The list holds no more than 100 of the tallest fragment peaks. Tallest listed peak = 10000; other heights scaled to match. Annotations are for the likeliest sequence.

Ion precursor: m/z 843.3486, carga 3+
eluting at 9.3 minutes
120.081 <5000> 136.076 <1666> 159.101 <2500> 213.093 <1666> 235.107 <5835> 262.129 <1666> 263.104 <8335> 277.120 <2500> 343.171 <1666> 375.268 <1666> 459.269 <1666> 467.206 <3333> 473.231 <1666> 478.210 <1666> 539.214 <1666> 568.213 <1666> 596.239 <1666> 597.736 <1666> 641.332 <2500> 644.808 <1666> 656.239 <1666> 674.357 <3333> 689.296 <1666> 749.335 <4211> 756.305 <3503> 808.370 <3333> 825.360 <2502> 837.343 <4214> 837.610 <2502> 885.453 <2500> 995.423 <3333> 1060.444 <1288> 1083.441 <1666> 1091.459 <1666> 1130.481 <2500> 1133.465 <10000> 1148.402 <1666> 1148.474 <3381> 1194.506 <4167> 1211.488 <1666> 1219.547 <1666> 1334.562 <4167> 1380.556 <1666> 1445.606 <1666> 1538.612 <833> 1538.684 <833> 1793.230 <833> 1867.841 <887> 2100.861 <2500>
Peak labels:
478.210,y4
756.305,y6 +DY
1091.459,y9 +TFS
1148.474,y10 +G
1334.562,y11 +W
995.423,y17^2
1133.465,y19^2 +FE
263.104,b2 +DF
539.214,b4 +FE
1194.506,b10
597.736,b10^2
1380.556,b11 +W
1538.612,b13 +GT
1130.481,y10-H2O
1445.606,y12-NH3
2100.861,y18-H2O
235.107,a2
837.343,prec-H2O^3
277.120,int(FE)
120.081,imm F
136.076,imm Y
Proposed peptide: DFFETSDHSQWGTFSDYTDDK
How sure: 90%
PTMs: none
Elemental formula: C112H146N26O42
Calculated monoisotopic mass: 2527.0088 Da
Precursor error: +6.0 ppm
Observed mass: 2527.024 Da
Order not shown by the fragments: D1-F2, F3-E4, T5-Q10, F14-S15, D16-Y17, T18-K21

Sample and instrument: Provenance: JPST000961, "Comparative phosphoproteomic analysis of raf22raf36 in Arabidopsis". Sample from Arabidopsis thaliana. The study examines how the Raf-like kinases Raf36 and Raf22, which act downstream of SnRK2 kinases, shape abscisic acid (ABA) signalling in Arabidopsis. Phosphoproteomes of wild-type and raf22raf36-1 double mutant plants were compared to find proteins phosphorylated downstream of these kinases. The protease here was trypsin. Source instrument: TripleTOF 5600.